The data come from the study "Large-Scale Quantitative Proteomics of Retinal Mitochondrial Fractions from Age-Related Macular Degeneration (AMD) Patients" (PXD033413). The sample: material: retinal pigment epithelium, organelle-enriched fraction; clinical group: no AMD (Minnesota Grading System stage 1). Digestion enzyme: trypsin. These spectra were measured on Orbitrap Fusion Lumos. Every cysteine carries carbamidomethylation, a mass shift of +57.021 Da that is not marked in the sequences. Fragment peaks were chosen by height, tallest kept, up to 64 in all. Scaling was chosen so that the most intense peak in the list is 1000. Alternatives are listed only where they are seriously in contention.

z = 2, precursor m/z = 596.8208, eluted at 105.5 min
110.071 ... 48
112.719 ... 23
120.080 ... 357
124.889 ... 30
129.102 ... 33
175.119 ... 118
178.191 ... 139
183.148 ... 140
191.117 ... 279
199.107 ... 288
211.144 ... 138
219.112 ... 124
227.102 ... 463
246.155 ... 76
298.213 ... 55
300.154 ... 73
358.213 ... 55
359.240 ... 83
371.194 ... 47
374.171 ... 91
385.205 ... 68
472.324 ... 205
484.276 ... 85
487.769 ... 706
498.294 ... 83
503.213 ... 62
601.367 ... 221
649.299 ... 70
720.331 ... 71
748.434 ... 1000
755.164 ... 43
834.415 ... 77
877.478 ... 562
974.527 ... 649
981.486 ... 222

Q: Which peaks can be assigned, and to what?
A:
m/z 175.119: y1
m/z 246.155: y2
m/z 359.240: y3
m/z 472.324: y4
m/z 601.367: y5
m/z 748.434: y6
m/z 877.478: y7
m/z 974.527: y8
m/z 487.769: y8++
m/z 219.112: b2
m/z 191.117: a2
m/z 199.107: internal PE-CO
m/z 227.102: internal PE
m/z 298.213: internal LLA
m/z 374.171: internal PEF
m/z 503.213: internal PEFE
m/z 120.080: F immonium

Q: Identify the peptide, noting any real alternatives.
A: FAPEFELLAR [very strong]

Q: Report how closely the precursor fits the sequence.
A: Since the calculated m/z is 596.8217, the error works out to -1.5 ppm.